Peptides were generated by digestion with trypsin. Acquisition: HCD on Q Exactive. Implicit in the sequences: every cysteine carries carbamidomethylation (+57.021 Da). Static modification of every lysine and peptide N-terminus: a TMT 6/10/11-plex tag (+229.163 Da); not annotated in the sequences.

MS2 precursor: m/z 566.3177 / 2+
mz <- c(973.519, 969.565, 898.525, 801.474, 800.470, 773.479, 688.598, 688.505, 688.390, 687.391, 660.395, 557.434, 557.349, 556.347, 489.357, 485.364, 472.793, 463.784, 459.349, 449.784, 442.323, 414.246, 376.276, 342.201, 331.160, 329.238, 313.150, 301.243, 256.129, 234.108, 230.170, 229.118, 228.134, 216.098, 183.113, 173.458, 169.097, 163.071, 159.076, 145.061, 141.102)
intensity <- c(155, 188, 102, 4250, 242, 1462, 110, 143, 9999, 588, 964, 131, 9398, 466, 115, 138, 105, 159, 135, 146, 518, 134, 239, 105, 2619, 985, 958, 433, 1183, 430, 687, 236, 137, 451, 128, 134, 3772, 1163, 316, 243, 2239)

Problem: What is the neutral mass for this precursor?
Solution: The calculation (m/z − 1.00728) × 2 returns 1130.621 Da.

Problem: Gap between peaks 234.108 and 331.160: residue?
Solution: Gap: 97.052 | Match: proline (P) | Residue mass: 97.053

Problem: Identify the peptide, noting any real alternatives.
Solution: VLDMIPASG - secure, 99%

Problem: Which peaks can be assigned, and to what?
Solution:
b4 688.39
b3 557.35
b5 801.47
PA internal 169.10
y4 331.16
PA-28 internal 141.10
a5 773.48
PAS internal 256.13
y2 163.07
b1 329.24
a4 660.40
y4-18 313.15
whole tag 230.17
b2 442.32
y3-18 216.10
a1 301.24
y3 234.11
AS internal 159.08
y2-18 145.06
LD internal 229.12
b7 969.57
b6 898.53

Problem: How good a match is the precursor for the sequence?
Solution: Computed m/z 566.3177, giving 0.0 ppm error.

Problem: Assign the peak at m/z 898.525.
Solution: m/z 898.525 = b6; the first 6 residues (VLDMIP), charge 1+.

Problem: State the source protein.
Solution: Prolyl endopeptidase (C24_LOCUS4033, A0A5S9WNP3), residues 789 to 797 (not unique: other genes encoding it, 3).